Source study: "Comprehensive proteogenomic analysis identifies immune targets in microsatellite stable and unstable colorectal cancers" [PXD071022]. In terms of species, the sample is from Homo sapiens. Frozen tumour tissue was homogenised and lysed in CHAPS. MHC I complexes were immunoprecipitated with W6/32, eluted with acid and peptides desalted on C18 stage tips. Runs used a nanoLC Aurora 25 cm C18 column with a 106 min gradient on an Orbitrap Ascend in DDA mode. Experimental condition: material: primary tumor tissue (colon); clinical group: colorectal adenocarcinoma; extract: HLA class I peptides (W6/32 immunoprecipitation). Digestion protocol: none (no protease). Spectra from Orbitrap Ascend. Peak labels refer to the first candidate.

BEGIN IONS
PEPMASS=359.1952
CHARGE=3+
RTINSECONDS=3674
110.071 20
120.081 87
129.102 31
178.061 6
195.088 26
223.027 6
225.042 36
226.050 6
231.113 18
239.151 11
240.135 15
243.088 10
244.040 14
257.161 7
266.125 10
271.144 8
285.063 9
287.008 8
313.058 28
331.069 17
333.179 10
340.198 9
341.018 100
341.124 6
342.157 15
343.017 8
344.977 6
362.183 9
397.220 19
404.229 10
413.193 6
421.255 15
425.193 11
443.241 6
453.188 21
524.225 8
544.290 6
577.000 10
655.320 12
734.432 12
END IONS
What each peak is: 120.081 = b2-H2O^2+, 110.071 = imm(H), 397.220 = y4, 240.135 = b2-NH3, 342.157 = FGH internal, 655.320 = y6-NH3, 239.151 = b2-H2O, 404.229 = b3, 266.125 = GHA internal, 340.198 = y3, 257.161 = b2, 413.193 = FGHA internal, 544.290 = y5
What it could be:
  KQFQFGHAL	confident, 99%
Modified residues: none | Elemental formula: C51H74N14O12 | Precursor mass error: +2.5 ppm | Intensity explained: 34% | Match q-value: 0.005 | Source protein: Alkyldihydroxyacetonephosphate synthase, peroxisomal (AGPS, O00116) | Organism: Homo sapiens | Stretches of unproven order: K1-Q2, H7-L9